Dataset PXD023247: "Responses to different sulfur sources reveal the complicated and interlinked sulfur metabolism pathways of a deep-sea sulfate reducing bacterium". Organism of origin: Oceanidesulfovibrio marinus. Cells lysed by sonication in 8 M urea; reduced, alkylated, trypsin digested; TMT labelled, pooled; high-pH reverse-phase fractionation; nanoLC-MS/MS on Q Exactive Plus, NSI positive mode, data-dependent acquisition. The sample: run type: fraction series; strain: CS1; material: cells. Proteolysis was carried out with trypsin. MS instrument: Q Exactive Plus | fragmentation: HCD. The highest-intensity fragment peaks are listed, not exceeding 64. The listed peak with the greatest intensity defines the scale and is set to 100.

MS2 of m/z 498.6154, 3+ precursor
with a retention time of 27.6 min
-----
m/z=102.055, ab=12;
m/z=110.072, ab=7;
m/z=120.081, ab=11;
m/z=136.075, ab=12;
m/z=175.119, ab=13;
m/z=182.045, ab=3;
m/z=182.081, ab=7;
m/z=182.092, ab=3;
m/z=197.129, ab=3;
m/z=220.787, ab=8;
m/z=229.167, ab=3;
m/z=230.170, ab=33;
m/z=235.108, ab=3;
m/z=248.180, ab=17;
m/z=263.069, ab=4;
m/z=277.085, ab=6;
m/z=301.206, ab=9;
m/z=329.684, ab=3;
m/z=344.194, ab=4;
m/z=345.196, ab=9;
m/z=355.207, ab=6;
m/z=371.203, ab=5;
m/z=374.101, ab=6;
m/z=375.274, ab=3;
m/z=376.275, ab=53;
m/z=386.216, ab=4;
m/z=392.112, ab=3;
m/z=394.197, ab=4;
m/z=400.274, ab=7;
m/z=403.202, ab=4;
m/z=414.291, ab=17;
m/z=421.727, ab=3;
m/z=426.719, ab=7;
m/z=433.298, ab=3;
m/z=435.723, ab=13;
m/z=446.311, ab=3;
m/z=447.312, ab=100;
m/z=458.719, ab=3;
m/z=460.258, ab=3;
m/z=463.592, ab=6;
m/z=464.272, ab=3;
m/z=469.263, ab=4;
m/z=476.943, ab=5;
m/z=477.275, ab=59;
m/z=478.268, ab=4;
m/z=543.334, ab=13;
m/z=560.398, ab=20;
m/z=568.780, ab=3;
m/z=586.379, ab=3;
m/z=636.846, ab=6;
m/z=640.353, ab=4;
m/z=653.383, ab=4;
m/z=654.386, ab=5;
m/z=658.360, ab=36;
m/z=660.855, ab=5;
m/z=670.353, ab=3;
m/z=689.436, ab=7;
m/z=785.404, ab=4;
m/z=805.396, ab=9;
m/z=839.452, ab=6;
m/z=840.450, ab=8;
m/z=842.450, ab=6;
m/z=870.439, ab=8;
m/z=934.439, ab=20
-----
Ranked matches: {"[TMT6plex]-AIEDM[Oxidation]ELAK[TMT6plex]": 0.99}
Mods: a TMT 6/10/11-plex tag on the N-terminus, oxidation on M5 and a TMT 6/10/11-plex tag on K9 | Theoretical neutral mass: 1492.8213 Da | Backbone bonds with an ion: 8 of 8 | Protein match: DNA-directed RNA polymerase subunit beta (rpoB, A0ABX6NLD5) | Residues whose order the peaks leave open: none
Peak labels: 447.312: y2 | 376.275: y1 | 658.360: b4 | 230.170: whole tag | 934.439: b6 | 560.398: y3 | 414.291: b2 | 543.334: b3 | 102.055: E immonium | 805.396: b5 | 301.206: b1 | 870.439: b6-CH4SO | 689.436: y4 | 374.101: int(EDM[Oxidation]-H2O) | 277.085: int(M[Oxidation]E) | 263.069: int(DM[Oxidation]) | 640.353: b4-H2O | 392.112: int(EDM[Oxidation])